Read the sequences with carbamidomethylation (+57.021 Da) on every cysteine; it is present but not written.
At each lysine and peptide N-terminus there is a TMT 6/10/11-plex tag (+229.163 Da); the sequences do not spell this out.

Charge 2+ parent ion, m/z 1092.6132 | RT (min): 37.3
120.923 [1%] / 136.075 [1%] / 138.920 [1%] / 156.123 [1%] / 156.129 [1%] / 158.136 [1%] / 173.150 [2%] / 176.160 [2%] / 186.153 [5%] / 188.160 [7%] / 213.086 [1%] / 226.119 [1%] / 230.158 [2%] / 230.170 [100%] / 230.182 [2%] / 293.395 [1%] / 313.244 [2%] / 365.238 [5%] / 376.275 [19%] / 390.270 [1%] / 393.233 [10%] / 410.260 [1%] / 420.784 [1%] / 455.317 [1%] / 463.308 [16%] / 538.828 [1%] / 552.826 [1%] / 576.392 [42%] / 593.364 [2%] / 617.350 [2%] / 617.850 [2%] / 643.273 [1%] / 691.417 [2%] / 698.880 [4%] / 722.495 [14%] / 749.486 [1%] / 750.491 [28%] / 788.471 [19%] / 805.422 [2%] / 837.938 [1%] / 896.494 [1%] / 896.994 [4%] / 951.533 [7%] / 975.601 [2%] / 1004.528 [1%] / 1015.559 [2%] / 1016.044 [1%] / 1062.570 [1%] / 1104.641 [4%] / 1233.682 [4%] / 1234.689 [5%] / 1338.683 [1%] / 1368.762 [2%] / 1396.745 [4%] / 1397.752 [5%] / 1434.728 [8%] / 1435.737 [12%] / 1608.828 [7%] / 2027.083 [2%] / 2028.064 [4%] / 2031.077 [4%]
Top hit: YKPQEEYPDLSK (99%)
Chemical formula: C92[13C]12H161N18[15N]3O29 | Calculated mass: 2183.2083 Da | Explained intensity: 84% | Bonds covered: 10 of 11 | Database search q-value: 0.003 | Taxon: Mus musculus | Precursor neutral mass: 2183.212 Da | Termini: one end was not made by the enzyme | Residues whose order the peaks leave open: P3-Q4
Ions assigned:
376.275: y1
463.308: y2
576.392: y3
691.417: y4
788.471: y5
951.533: y6
1434.728: y10
896.494: y11 2+
393.233: b1
750.491: b2
975.601: b4
1104.641: b5
1233.682: b6
617.350: b6 2+
1396.745: b7
698.880: b7 2+
1608.828: b9
1062.570: y7-H2O
365.238: a1
722.495: a2
1368.762: a7
213.086: int PD
226.119: int PQ
455.317: int KP
136.075: imm(Y)
230.170: intact tag
617.850: b6 2+ M+1
1234.689: b6 M+1
1397.752: b7 M+1
1435.737: y10 M+1

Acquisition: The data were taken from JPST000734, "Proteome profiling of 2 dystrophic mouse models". Derived from Mus musculus. Sample details: strain: C57BL/6 background; material: tibialis anterior muscle; health: mixed: healthy and Duchenne muscular dystrophy models; multiplexed genotypes: wild type, mdx, mdx52 (3 mice each); fraction: IEF fraction 64. Protein cleavage by trypsin. Which instrument and fragmentation? Q Exactive and HCD.